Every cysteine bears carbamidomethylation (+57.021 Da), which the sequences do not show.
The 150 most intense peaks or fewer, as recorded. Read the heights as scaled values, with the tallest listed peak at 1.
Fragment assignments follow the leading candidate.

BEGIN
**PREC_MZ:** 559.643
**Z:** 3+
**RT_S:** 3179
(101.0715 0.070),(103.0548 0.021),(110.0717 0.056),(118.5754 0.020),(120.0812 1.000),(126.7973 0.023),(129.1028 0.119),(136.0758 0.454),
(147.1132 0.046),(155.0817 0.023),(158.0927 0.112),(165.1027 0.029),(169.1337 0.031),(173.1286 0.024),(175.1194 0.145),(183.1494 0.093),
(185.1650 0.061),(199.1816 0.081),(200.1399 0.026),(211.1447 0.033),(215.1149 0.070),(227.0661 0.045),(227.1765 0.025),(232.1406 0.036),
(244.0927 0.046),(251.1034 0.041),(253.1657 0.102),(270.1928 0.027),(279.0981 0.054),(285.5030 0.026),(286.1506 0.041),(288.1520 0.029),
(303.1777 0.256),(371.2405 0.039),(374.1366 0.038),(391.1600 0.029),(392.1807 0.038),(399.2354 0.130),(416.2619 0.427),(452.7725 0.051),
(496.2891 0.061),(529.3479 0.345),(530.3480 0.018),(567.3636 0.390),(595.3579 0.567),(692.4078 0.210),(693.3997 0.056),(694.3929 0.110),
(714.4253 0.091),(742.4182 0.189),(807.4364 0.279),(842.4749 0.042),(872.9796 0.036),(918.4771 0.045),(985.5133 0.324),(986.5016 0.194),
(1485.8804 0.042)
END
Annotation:
y1+: 175.1194
y2+: 232.1406
y3+: 303.1777
y4+: 416.2619
y5+: 529.3479
y6+: 692.4078
y7+: 807.4364
b2+: 270.1928
b3+: 399.2354
b4+: 496.2891
b5+: 595.3579
b6+: 742.4182
b8+: 985.5133
y1-NH3+: 158.0927
y2-NH3+: 215.1149
y3-NH3+: 286.1506
y8-NH3+: 918.4771
b2-NH3+: 253.1657
a3+: 371.2405
a5+: 567.3636
a6+: 714.4253
int. IL-CO: 199.1816
int. IL: 227.1765
int. QD: 244.0927
int. DY-CO: 251.1034
int. DY: 279.0981
int. FQD: 391.1600
int. DYI: 392.1807
imm Q: 101.0715
imm F: 120.0812
imm Y: 136.0758
y5+ iso1: 530.3480
Peptide candidates:
1. LREPVFQDYILAGR [very strong, 99%]
Mods: none | Chemical formula: C77H121N21O21 | Source protein: TPR domain-containing protein (TPE_2396, S5ZWS9) | Location: 284-297 | Observed mass: 1675.907 Da | Order not fixed by the main ion series: L1-R2

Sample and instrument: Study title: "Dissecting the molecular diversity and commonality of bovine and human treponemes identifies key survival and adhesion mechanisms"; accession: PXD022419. Sample details: organism: Treponema pedis; material: cell pellet. Enzymatic digestion was performed using trypsin. Instrument = Q Exactive.